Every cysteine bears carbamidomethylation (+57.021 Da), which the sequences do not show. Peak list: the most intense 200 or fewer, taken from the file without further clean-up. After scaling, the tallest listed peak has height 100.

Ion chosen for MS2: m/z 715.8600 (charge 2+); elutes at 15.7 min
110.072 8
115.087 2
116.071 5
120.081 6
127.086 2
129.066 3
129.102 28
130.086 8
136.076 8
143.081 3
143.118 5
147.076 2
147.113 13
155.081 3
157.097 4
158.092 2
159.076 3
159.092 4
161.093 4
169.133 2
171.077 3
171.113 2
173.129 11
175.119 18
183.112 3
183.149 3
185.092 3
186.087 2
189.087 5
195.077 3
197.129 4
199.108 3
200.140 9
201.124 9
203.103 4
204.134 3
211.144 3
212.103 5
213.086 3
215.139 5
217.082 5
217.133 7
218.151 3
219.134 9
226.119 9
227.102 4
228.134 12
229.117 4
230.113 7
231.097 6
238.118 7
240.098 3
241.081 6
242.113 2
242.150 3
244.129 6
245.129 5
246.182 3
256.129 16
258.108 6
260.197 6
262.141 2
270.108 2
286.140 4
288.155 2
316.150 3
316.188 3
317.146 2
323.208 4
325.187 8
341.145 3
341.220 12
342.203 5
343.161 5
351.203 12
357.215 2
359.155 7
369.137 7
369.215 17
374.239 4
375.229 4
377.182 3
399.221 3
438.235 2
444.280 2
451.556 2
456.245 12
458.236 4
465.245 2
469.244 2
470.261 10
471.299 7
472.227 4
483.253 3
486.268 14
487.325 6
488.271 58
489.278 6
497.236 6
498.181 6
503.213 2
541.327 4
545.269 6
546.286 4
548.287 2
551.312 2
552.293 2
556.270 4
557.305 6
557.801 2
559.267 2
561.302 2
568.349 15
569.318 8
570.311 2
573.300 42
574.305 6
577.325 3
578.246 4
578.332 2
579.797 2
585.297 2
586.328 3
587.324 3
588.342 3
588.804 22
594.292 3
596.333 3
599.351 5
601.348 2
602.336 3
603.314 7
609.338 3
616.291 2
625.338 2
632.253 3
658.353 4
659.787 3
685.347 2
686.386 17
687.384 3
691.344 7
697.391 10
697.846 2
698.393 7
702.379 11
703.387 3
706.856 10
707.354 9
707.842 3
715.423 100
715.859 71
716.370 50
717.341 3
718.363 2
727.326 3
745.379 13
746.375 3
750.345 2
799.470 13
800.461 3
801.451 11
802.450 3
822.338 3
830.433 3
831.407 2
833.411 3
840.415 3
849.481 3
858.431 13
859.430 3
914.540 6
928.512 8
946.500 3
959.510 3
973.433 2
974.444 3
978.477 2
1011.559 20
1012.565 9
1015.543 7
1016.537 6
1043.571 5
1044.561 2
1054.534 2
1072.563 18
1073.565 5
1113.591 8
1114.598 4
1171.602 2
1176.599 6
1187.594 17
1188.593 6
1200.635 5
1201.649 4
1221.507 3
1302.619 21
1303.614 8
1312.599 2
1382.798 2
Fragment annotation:
y1	175.119
y3	377.182
y5	573.300
y6	686.386
y7	799.470
y8	928.512
y9	1015.543
y10	1072.563
y11	1187.594
y12	1302.619
b2	244.129
b3	359.155
b5	503.213
b6	632.253
b10	1054.534
y1-NH3	158.092
y4-H2O	458.236
y5-NH3	556.270
y8-NH3++	456.245
y11-H2O++	585.297
b2-H2O	226.119
b2-NH3	227.102
b3-H2O	341.145
b7-H2O	727.326
b8-H2O	840.415
precursor-H2O++	706.856
precursor++	715.859
y5 iso1	574.305
y6 iso1	687.384
precursor-H2O++ iso1	707.354
y9 iso1	1016.537
y10 iso1	1073.565
y11 iso1	1188.593
y12 iso1	1303.614
First choice: KDDGSELLPVSDR
ID confidence: near certain, 99%
Other contenders: -
Theoretical neutral mass: 1429.7049 Da; Precursor error: +0.4 ppm; Bonds covered: 10 of 12; Source protein: ATP-dependent 6-phosphofructokinase subunit alpha (PFK1, P16861); Protein positions: 581-593; Residues the ladder does not order: P9-V10, S11-D12

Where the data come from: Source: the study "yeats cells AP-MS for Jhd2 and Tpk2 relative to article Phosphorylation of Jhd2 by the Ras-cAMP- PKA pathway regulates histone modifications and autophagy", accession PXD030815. The sample was sourced from Saccharomyces cerevisiae. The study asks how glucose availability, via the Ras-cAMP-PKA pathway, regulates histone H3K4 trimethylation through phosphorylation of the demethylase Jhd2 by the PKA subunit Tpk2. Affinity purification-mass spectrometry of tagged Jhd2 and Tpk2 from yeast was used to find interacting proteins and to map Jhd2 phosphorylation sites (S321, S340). Sample conditions: material: affinity-purified protein complexes from cell lysate; medium: YPD rich medium; time: grown to OD600 1.0; extract: anti-FLAG or IgG bead affinity purification, on-bead trypsin digest. The protein sample was treated with trypsin for digestion. Instrument used: Q Exactive HF. Fragmentation used: HCD.